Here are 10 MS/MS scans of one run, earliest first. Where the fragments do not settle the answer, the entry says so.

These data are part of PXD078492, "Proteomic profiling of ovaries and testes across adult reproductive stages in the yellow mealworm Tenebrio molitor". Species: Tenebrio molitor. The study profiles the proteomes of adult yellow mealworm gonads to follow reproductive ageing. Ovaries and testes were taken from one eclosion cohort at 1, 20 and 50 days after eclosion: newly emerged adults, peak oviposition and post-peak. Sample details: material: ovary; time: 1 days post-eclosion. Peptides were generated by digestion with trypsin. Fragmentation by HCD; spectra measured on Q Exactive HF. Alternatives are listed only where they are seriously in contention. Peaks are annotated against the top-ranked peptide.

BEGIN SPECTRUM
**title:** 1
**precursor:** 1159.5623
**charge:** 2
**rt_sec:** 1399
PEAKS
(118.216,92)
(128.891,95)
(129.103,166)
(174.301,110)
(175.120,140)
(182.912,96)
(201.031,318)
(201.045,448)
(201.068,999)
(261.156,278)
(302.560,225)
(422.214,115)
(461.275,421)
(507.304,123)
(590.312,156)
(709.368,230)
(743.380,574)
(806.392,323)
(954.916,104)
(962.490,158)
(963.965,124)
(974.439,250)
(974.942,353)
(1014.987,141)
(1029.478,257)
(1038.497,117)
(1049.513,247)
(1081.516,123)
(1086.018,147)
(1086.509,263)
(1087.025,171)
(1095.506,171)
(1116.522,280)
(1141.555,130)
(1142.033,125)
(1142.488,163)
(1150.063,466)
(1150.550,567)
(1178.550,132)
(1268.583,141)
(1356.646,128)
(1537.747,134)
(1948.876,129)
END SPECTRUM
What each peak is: y2 (261.16), y4 (461.28), y5 (590.31), y7 (806.39), y9 (962.49), y10 (1049.51), y11 (1178.55), y18++ (974.44), b4 (507.30), b6 (709.37), b11 (1268.58), b20++ (1086.02), y1-H2O (129.10), y19-H2O++ (1029.48), parent-H2O++ (1150.06), parent-NH3++ (1150.55), y18++ isotope (974.94)
Assignment: LKQHSDAC[+57.0215]KAESGVSEESLNK with an M+1 precursor
Conf.: 99%
Other candidates: -
Chemical formula: C94H157N29O37S
Calculated mass: 2316.1016 Da
Neutral mass: 2317.110 Da (M+1 peak)

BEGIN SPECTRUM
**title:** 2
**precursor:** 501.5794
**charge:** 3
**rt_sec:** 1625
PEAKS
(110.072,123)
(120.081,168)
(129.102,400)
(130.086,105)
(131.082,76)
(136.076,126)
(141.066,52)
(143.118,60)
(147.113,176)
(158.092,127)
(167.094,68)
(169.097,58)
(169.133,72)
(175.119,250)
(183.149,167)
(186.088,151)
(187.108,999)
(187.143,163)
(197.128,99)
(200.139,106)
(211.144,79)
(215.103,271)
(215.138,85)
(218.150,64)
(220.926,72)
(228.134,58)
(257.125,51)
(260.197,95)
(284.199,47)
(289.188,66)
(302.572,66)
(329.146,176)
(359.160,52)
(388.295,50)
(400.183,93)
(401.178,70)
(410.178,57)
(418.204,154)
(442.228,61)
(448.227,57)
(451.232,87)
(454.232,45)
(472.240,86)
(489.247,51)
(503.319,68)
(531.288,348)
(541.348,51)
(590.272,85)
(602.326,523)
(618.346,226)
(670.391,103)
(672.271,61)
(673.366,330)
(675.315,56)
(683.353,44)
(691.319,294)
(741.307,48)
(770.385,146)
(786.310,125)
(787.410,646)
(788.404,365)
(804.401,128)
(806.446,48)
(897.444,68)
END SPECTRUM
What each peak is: y1 (147.11), y2 (260.20), y3 (388.30), y4 (503.32), y5 (618.35), b3 (410.18), b5 (672.27), b6 (786.31), y1-H2O (129.10), y1-NH3 (130.09), a1 (131.08), imm. H (110.07), imm. F (120.08)
Assignment: [+57.0215]-TNHFDNVDDKIK
Conf.: 25%
Other candidates: TNH[+57.0215]FDNVDDKIK (10%)
Neutral mass: 1501.716 Da

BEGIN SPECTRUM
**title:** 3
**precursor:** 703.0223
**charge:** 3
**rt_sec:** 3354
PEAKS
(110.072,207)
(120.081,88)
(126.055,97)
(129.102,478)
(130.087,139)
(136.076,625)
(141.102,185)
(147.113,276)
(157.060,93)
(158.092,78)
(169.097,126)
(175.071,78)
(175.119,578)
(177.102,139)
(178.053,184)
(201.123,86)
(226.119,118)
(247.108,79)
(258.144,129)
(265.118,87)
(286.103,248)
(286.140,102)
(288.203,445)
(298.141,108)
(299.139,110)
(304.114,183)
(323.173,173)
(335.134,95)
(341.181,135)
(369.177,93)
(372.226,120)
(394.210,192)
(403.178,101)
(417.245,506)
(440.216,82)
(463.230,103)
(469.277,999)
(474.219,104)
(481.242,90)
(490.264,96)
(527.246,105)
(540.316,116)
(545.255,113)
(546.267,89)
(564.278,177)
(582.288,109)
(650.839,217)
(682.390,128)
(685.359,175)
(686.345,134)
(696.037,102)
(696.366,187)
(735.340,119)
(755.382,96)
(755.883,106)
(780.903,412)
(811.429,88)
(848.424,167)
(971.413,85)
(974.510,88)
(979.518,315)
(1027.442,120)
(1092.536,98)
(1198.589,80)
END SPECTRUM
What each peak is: y1 (147.11), y3 (372.23), y4 (469.28), y5 (540.32), y7 (682.39), y8 (811.43), y10 (979.52), y10++ (490.26), y16++ (780.90), b2 (175.07), b3 (304.11), b4 (403.18), b5 (474.22), b6 (545.26), y1-H2O (129.10), y1-NH3 (130.09), y2-NH3 (258.14), b2-H2O (157.06), b3-H2O (286.10), b6-H2O (527.25), internal-STP (286.14), internal-PAE (298.14), internal-PPQ (323.17), internal-PAEA (369.18), internal-APPQ (394.21), internal-PAEAA (440.22), internal-PPQAS (481.24), internal-PPQAST (582.29)
Assignment: SSEVAAPPQASTPAEAAAPPQK with an M+2 precursor
Conf.: 99%
Other candidates: -
Chemical formula: C90H145N25O33
Calculated mass: 2104.0437 Da
Neutral mass: 2106.045 Da (M+2 peak)

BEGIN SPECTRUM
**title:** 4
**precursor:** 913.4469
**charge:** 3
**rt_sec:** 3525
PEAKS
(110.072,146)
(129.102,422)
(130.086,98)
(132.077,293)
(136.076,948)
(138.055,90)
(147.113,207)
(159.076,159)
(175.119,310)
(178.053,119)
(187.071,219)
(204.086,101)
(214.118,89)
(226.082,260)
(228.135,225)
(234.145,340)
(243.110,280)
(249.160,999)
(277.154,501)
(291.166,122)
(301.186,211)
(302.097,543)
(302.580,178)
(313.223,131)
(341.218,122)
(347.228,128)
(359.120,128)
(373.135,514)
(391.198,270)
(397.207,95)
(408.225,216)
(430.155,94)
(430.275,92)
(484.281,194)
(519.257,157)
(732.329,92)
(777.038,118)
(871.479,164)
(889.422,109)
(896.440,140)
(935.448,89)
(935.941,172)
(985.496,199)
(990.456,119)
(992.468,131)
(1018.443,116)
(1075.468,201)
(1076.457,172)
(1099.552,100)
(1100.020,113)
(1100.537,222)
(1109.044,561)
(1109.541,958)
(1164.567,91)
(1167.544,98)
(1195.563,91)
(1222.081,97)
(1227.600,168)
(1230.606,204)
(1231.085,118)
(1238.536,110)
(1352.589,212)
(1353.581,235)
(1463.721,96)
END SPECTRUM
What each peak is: y1 (147.11), y2 (234.15), y3 (347.23), y4 (484.28), y8 (985.50), y10 (1227.60), y12 (1463.72), y15++ (935.45), y18++ (1109.04), b2 (277.15), b3 (391.20), b4 (519.26), y1-H2O (129.10), y1-NH3 (130.09), y18-H2O++ (1100.02), y18-NH3++ (1100.54), y19-NH3++ (1164.57), a2 (249.16), imm. H (110.07), imm. Y (136.08), y18++ isotope (1109.54)
Assignment: YINQPSYYKDHVEISHNYHLSK with an M+3 precursor
Conf.: 99%
Other candidates: -
Chemical formula: C125H179N33O37
Calculated mass: 2734.3140 Da
Neutral mass: 2737.319 Da (M+3 peak)

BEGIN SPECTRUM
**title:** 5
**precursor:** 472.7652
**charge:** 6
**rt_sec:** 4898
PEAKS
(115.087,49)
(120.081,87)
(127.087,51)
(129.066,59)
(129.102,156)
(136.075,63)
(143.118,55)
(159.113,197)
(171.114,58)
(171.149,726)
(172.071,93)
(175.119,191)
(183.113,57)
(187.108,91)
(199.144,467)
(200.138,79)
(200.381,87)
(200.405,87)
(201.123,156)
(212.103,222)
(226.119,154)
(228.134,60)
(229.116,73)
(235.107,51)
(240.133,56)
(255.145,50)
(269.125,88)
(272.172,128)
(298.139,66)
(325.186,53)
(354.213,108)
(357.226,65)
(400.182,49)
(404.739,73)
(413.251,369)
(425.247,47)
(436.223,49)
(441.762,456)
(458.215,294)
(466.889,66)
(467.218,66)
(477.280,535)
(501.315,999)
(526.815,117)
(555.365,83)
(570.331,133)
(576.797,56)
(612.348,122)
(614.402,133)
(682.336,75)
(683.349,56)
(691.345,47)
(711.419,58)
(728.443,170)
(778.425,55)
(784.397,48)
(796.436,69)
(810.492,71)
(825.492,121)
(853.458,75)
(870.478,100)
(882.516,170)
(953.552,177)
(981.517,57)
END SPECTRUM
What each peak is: y1 (175.12), y4 (501.32), y5 (614.40), y6 (728.44), y7 (825.49), y7++ (413.25), y8 (882.52), y8++ (441.76), y9 (953.55), y9++ (477.28), y10++ (526.82), y11++ (570.33), b2 (199.14), b5 (555.37), y6-NH3 (711.42), y7-NH3++ (404.74), a2 (171.15), internal-AG (129.07), internal-VA-CO (143.12), internal-SV-CO (159.11), internal-VA (171.11), internal-GN (172.07), internal-IS-H2O (183.11), internal-SV (187.11), internal-NL-CO (200.14), internal-IS (201.12), internal-PN (212.10), internal-AGP (226.12), internal-NL (228.13), internal-LD (229.12), internal-GPN (269.13), internal-PNI (325.19), internal-ISR (357.23), internal-GNLD (400.18)
Assignment: VVISRPTGPSGQGNLDISVAGPNIPTKR with an M+1 precursor
Conf.: 90%
Other candidates: -
Chemical formula: C122H208N38O39
Calculated mass: 2829.5461 Da
Neutral mass: 2830.548 Da (M+1 peak)

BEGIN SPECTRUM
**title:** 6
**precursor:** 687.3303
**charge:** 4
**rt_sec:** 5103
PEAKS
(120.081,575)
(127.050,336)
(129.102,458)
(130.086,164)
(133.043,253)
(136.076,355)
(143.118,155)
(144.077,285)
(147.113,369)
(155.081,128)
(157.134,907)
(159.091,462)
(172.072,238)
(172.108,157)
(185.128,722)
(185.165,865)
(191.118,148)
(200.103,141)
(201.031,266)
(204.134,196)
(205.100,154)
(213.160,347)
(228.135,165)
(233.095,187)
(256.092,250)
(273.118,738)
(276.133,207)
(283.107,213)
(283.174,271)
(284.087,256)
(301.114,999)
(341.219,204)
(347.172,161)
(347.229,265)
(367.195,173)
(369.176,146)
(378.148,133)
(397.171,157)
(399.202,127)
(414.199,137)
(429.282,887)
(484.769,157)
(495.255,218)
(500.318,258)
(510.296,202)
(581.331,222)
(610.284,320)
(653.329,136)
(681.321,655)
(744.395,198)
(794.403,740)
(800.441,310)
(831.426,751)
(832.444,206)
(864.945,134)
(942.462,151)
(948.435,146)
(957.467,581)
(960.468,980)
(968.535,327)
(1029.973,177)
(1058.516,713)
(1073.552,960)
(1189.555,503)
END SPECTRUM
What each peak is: y1 (147.11), y4 (429.28), y5 (500.32), y7 (800.44), y9 (968.54), y9++ (484.77), y17++ (948.44), y18++ (1029.97), b2 (213.16), b3 (341.22), y1-H2O (129.10), y1-NH3 (130.09), a2 (185.17), internal-PGK (283.17), internal-QAF (347.17), imm. F (120.08), imm. C(cam) (133.04), imm. Y (136.08), imm. W (159.09)
Assignment: LVQAFQYTDEHGEVC[+57.0215]PANWAPGKK with an M+1 precursor
Conf.: 45%
Other candidates: LVQAFQ[+0.9840]YTDEHGEVC[+57.0215]PANWAPGKK (40%)
Neutral mass: 2745.292 Da (M+1 peak)

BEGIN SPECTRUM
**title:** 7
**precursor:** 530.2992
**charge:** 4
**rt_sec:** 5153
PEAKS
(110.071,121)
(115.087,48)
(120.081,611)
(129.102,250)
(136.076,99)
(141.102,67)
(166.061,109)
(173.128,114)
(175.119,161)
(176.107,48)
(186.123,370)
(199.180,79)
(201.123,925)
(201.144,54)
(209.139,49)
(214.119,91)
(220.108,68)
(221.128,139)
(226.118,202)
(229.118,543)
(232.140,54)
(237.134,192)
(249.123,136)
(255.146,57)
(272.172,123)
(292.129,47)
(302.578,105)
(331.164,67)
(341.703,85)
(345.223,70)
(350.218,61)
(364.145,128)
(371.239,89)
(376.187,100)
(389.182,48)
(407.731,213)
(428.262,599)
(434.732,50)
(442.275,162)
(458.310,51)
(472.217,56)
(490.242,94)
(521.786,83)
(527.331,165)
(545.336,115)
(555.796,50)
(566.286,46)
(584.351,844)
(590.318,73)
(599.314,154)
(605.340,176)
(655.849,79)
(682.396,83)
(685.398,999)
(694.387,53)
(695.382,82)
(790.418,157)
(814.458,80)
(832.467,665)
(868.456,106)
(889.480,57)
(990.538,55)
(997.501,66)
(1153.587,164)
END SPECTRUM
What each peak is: y1 (175.12), y2 (232.14), y3 (345.22), y4 (458.31), y5 (545.34), y6 (682.40), y6++ (341.70), y8 (868.46), y8++ (434.73), y9 (997.50), y10++ (555.80), y11++ (599.31), y12++ (655.85), b2 (237.13), b3 (350.22), b5 (566.29), b6 (694.39), y5-H2O (527.33), y9-H2O++ (490.24), a2 (209.14), imm. H (110.07)
Assignment: VHITDKLISLEGEHSIIGR with an M+1 precursor
Conf.: 99%
Other candidates: -
Chemical formula: C93H157N27O29
Calculated mass: 2116.1641 Da
Neutral mass: 2117.168 Da (M+1 peak)

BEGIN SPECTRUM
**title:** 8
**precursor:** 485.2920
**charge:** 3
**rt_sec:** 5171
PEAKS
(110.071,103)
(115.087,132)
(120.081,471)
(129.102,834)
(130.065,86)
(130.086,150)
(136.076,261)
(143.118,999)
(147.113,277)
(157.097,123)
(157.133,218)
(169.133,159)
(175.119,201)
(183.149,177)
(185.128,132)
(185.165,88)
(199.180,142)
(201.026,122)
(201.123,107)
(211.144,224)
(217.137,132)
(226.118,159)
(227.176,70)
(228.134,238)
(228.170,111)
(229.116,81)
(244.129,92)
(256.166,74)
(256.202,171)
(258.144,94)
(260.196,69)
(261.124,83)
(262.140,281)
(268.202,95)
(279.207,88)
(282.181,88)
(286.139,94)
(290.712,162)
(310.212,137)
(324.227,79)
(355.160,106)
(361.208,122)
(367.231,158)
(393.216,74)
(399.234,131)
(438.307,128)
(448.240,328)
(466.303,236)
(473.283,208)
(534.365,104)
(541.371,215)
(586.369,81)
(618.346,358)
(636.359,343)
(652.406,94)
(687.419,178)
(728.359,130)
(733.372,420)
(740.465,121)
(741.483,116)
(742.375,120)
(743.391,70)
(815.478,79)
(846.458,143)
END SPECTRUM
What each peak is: y1 (147.11), y2 (262.14), y3 (361.21), y4 (448.24), y6 (618.35), y7 (733.37), y8 (846.46), y1-H2O (129.10), y1-NH3 (130.09), y2-H2O (244.13), b2-NH3 (282.18), a1 (143.12), internal-GLS (258.14), internal-LDG (286.14), internal-PLV (310.21), internal-KPLV (438.31)
Assignment: [+57.0215]-IKPLVLDGLSVDK
Conf.: 70%
Other candidates: -
Neutral mass: 1452.854 Da

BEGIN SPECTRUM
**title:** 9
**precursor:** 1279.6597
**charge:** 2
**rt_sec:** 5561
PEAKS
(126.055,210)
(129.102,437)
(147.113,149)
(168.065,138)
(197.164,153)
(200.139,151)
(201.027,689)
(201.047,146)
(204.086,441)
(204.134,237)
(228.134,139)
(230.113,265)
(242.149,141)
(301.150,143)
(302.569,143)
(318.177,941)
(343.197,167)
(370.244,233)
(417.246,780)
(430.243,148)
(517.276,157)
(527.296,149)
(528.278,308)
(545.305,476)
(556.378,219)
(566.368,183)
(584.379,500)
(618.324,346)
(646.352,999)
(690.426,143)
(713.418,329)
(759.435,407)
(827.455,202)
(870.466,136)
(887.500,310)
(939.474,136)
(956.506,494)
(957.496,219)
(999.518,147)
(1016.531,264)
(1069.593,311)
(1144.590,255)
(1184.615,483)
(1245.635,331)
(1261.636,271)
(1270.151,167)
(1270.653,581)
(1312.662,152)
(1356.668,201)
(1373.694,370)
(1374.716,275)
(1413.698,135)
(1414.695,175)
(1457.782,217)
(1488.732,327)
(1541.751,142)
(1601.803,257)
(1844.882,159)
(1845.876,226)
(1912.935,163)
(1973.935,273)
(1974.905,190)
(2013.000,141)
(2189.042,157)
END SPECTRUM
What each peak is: y1 (147.11), y2 (204.13), y3 (318.18), y4 (417.25), y5 (545.31), y6 (646.35), y7 (759.44), y8 (887.50), y9 (1016.53), y10 (1144.59), y11 (1245.64), y12 (1373.69), y13 (1488.73), y14 (1601.80), y16 (1844.88), y17 (1973.94), b3 (370.24), b5 (584.38), b6 (713.42), b7 (827.46), b8 (956.51), b9 (1069.59), b10 (1184.62), b11 (1312.66), b12 (1413.70), b13 (1541.75), b17 (2013.00), y1-H2O (129.10), y3-NH3 (301.15), y5-NH3 (528.28), y8-NH3 (870.47), y9-NH3 (999.52), y12-NH3 (1356.67), b5-H2O (566.37), b8-NH3 (939.47), a5 (556.38), parent-H2O++ (1270.15), parent-NH3++ (1270.65), internal-QV-CO (200.14), internal-QV (228.13), internal-QT (230.11), internal-IQ (242.15), internal-IQT (343.20), b12 isotope (1414.70), y16 isotope (1845.88)
Assignment: KIQTIENELDQTQEQLTQVNGK with an M+1 precursor
Conf.: 99%
Other candidates: -
Chemical formula: C107H181N31O41
Calculated mass: 2556.3031 Da
Neutral mass: 2557.305 Da (M+1 peak)

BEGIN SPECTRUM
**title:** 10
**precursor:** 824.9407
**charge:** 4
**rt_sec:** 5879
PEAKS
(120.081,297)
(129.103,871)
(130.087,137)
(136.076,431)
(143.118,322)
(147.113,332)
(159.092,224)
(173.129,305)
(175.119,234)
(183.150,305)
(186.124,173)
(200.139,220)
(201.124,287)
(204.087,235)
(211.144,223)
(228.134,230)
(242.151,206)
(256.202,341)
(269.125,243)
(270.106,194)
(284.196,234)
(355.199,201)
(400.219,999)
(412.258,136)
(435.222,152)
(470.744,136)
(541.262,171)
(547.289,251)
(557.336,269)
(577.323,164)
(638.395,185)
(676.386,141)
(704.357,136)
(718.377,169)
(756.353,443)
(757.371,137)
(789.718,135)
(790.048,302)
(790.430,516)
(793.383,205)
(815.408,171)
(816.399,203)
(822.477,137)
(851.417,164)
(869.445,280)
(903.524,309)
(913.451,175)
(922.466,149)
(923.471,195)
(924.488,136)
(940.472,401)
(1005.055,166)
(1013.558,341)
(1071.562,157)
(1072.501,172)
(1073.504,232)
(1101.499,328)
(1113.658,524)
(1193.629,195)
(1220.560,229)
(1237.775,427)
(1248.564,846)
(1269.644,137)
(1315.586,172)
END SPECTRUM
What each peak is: y1 (147.11), y5 (577.32), y6 (676.39), y7 (790.43), y8 (903.52), y10 (1113.66), y10++ (557.34), y18++ (1013.56), b7 (756.35), b8 (869.45), b8++ (435.22), b9 (940.47), b9++ (470.74), b12 (1269.64), y1-H2O (129.10), y1-NH3 (130.09), y18-NH3++ (1005.06), b8-H2O (851.42), b9-H2O (922.47), internal-NIAI (412.26), internal-PSENI (541.26), b9-H2O isotope (923.47)
Assignment: EAKPSENIAITDPIEKTENTPLINVETTVK with an M+2 precursor
Conf.: 90%
Other candidates: -
Chemical formula: C143H240N36O52
Calculated mass: 3293.7242 Da
Neutral mass: 3295.734 Da (M+2 peak)